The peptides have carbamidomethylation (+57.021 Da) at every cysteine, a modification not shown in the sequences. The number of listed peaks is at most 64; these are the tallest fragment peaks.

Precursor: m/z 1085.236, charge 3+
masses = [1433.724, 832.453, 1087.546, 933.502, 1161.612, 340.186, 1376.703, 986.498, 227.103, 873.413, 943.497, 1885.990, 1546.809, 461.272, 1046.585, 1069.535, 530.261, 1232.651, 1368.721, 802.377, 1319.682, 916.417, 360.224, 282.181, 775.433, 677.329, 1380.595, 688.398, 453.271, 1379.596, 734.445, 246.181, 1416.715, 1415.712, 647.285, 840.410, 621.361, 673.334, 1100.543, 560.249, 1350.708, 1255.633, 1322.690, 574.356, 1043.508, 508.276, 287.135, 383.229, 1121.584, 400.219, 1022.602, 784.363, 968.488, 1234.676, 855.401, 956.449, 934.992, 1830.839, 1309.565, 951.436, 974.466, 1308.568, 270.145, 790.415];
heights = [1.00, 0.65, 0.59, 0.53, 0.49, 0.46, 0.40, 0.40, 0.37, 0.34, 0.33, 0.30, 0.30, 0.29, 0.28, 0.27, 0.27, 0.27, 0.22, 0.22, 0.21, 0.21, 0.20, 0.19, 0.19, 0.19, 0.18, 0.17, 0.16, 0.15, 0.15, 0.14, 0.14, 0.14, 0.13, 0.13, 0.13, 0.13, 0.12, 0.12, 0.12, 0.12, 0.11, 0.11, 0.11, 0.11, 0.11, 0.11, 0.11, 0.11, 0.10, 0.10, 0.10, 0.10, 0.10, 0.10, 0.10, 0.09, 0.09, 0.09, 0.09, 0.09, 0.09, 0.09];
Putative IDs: {"ASQLCLEALTPALPELLGGSADLTGSNLTNVK": "99%"}
Mods: only the fixed ones; Elemental formula: C140H237N37O49S; Theoretical neutral mass: 3252.6912 Da; Share of listed intensity explained: 80%; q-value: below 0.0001; Order not fixed by the main ion series: A1-Q3, P11-A12, P14-L16, V31-K32
Peak annotations: 246.181: y2+; 360.224: y3+; 461.272: y4+; 574.356: y5+; 688.398: y6+; 775.433: y7+; 832.453: y8+; 933.502: y9+; 1046.585: y10+; 1161.612: y11+; 1232.651: y12+; 1319.682: y13+; 1376.703: y14+; 1433.724: y15+; 1546.809: y16+; 1885.990: y19+; 943.497: y19++; 287.135: b3+; 400.219: b4+; 560.249: b5+; 673.334: b6+; 802.377: b7+; 873.413: b8+; 986.498: b9+; 1087.546: b10+; 1255.633: b12+; 1368.721: b13+; 1415.712: y15-H2O+; 934.992: y19-NH3++; 784.363: b7-H2O+; 855.401: b8-H2O+; 968.488: b9-H2O+; 1069.535: b10-H2O+; 1350.708: b13-H2O+; 227.103: int(PE); 270.145: int(TPA); 282.181: int(PAL); 340.186: int(LPE); 383.229: int(ALTP); 453.271: int(LPEL); 508.276: int(PALPE); 621.361: int(PALPEL); 1416.715: y15-H2O+ isotope

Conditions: Sample origin: Cupriavidus necator H16. Sample details: strain: H16 (DSM 428); genome: GCA_000009285.2; material: whole cells; setting: chemostat steady state; medium: minimal medium, ammonium limitation (fructose carbon source); dilution rate: 0.25 per hour. Digestion protease: trypsin. Measured on Q Exactive HF (HCD).